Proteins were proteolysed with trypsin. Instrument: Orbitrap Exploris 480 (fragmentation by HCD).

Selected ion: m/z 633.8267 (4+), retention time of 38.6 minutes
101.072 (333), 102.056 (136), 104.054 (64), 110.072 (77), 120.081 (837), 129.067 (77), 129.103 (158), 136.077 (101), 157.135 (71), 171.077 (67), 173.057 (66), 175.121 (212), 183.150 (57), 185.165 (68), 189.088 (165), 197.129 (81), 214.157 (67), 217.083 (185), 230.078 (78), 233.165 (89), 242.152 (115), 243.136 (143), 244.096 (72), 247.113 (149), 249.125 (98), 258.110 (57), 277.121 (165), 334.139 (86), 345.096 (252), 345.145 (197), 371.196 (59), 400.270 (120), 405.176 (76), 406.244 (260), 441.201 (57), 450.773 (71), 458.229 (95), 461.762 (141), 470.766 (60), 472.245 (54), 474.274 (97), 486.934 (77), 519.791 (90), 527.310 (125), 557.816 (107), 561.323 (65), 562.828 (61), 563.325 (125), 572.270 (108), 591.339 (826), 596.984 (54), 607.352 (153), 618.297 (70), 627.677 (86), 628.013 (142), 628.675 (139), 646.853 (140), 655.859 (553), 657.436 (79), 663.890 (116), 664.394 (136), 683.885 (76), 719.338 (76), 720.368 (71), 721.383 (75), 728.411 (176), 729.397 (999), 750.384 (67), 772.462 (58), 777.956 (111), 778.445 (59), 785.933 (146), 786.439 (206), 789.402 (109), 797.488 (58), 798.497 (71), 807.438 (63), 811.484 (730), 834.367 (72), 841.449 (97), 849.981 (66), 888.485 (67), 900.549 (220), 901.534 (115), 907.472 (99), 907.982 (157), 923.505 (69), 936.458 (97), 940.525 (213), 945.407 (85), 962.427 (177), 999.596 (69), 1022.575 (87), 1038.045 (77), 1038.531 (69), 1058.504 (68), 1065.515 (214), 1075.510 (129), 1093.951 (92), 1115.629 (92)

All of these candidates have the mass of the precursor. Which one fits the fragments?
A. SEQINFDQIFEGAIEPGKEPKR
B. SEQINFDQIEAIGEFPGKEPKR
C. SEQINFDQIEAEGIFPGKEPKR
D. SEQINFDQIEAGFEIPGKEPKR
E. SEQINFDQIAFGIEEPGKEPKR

Result: A, SEQINFDQIFEGAIEPGKEPKR.

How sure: 99%
Peaks accounted for: 101.072 [Q immonium] | 102.056 [E immonium] | 120.081 [F immonium] | 129.067 [int. GA] | 175.121 [y1] | 189.088 [a2] | 214.157 [int. QI-CO] | 217.083 [b2] | 242.152 [int. QI] | 243.136 [int. IE] | 244.096 [int. DQ] | 249.125 [int. FE-CO] | 258.110 [int. EQ] | 277.121 [int. FE] | 334.139 [int. FEG] | 345.145 [b3] | 371.196 [int. EQI] | 400.270 [y3] | 405.176 [int. FEGA] | 406.244 [y7²⁺] | 441.201 [b4-NH3] | 458.229 [b4] | 461.762 [y8-H2O²⁺] | 470.766 [y8²⁺] | 527.310 [y9²⁺] | 562.828 [y10²⁺] | 572.270 [b5] | 591.339 [y11²⁺] | 646.853 [y12-H2O²⁺] | 655.859 [y12²⁺] | 719.338 [b6] | 729.397 [y13²⁺] | 785.933 [y14²⁺] | 786.439 [y14²⁺ M+1] | 811.484 [y7] | 834.367 [b7] | 841.449 [y15-NH3²⁺] | 907.472 [y16²⁺] | 907.982 [y16²⁺ M+1] | 923.505 [y8-NH3] | 940.525 [y8] | 945.407 [b8-NH3] | 962.427 [b8] | 1038.045 [y18²⁺] | 1058.504 [b19-NH3²⁺] | 1075.510 [b9]